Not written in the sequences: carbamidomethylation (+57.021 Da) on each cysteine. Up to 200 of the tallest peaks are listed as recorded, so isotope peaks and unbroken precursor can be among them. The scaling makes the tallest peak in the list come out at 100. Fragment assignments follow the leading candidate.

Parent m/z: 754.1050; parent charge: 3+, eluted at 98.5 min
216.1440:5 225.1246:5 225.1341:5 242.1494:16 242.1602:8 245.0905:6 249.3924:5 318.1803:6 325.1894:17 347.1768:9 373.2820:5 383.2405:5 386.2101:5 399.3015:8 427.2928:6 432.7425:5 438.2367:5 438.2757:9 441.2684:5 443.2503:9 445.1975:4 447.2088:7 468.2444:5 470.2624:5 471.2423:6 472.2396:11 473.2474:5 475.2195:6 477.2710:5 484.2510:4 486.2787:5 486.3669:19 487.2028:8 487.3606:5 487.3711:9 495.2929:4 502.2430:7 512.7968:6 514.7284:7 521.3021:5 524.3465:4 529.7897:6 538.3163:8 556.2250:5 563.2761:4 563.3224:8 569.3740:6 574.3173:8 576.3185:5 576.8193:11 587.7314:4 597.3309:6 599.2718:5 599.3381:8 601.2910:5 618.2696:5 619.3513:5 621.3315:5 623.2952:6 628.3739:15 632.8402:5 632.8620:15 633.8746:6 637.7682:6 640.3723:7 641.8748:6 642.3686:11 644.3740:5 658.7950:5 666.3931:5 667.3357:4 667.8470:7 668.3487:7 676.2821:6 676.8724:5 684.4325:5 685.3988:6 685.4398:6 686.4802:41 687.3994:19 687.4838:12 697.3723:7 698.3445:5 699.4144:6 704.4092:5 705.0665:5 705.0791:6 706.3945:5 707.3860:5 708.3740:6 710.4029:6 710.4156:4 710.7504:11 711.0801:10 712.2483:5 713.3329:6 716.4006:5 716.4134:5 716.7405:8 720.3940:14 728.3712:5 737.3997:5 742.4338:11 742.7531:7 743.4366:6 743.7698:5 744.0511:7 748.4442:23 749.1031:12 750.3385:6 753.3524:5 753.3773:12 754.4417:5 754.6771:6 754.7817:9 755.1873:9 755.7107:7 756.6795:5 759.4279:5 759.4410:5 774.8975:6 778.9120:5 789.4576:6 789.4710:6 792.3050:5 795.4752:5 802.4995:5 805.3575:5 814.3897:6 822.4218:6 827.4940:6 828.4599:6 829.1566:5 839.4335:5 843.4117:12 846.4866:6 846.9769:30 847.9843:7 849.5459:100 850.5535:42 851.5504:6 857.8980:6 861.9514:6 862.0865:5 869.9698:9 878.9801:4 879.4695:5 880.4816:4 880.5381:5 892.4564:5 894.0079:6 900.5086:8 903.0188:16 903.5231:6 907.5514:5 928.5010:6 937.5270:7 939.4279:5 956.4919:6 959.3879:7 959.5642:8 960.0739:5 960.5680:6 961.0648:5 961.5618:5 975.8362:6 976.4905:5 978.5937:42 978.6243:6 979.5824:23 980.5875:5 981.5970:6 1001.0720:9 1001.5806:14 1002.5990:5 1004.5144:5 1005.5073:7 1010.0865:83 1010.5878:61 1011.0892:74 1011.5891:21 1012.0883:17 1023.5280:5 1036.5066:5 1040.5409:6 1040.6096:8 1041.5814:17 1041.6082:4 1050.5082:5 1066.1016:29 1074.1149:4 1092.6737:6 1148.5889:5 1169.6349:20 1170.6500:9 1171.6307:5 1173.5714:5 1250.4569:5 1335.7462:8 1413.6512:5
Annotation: 225.12 (b2-NH3); 242.15 (b2); 325.19 (b3-H2O); 373.28 (y3); 427.29 (internal-SILI); 438.28 (b4-H2O); 443.25 (internal-TLLD); 472.24 (internal-DKID); 473.25 (internal-DKID isotope); 477.27 (internal-YSIL); 486.37 (y4); 487.20 (internal-DEIE); 487.37 (y4 isotope); 569.37 (b5); 576.32 (b10-H2O^2); 576.82 (b10-NH3^2); 632.86 (b11-H2O^2); 641.87 (b11^2); 666.39 (b6-H2O); 686.48 (y6); 687.48 (y6 isotope); 697.37 (b12-H2O^2); 706.39 (b12^2); 716.40 (y12-NH3^2); 716.41 (y18^3); 748.44 (prec-NH3^3); 778.91 (b13-H2O^2); 795.48 (b7-NH3); 822.42 (b14-H2O^2); 846.49 (y14^2); 849.55 (y7); 850.55 (y7 isotope); 851.55 (y7 2nd isotope); 878.98 (b15-H2O^2); 879.47 (b15-NH3^2); 894.01 (y15-H2O^2); 903.02 (y15^2); 903.52 (y15^2 isotope); 907.55 (b8-H2O); 959.56 (y16^2); 960.07 (y16^2 isotope); 960.57 (y16^2 2nd isotope); 961.06 (y16^2 3rd isotope); 978.59 (y8); 1001.07 (b17^2); 1001.58 (y17-NH3^2); 1010.09 (y17^2); 1010.59 (y17^2 isotope); 1011.09 (y17^2 2nd isotope); 1011.59 (y17^2 3rd isotope); 1040.61 (b9); 1041.61 (b9 isotope); 1074.11 (y18^2); 1169.63 (b10); 1335.75 (y11)
Match: LQTLLDKIDEIEYSILIIK 0.99
Chemical formula: C105H178N22O32
Monoisotopic mass: 2259.2978 Da
Precursor error: -2.0 ppm
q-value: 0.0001

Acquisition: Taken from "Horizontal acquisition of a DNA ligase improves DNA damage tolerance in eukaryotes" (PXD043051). The specimen is from Adineta vaga. Conditions of this sample: material: whole animal soluble protein extract. Proteins were subjected to digestion with trypsin. Data were collected on timsTOF Pro.